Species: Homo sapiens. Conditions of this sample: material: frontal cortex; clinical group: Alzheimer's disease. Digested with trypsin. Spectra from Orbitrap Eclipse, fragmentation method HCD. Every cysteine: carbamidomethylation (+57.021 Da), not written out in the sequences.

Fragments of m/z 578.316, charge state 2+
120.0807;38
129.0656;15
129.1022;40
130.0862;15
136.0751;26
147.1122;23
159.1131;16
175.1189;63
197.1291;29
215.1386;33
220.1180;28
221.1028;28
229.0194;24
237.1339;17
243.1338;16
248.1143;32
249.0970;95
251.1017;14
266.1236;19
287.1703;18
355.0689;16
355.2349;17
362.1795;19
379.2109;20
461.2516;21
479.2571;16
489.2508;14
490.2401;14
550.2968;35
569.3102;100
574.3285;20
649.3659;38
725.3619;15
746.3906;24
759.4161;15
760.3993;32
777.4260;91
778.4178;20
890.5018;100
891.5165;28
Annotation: y1+ = 175.1189; y4+ = 550.2968; y5+ = 649.3659; y6+ = 777.4260; y7+ = 890.5018; b2+ = 266.1236; b3+ = 379.2109; y6-H2O+ = 759.4161; y6-NH3+ = 760.3993; b2-H2O+ = 248.1143; b2-NH3+ = 249.0970; b3-NH3+ = 362.1795; b4-H2O+ = 489.2508; b4-NH3+ = 490.2401; p-H2O++ = 569.3102; immonium F = 120.0807
Interpretation: QHIQVFIDR
Confidence in the match: firm
Formula: C52H82N16O14; Bond coverage: 5 of 8; Protein: ATP-binding cassette sub-family F member 3 (ABCF3, Q9NUQ8); Location: 435-443; Observed mass: 1154.617 Da; Residues the ladder does not order: Q1-H2, F6-D8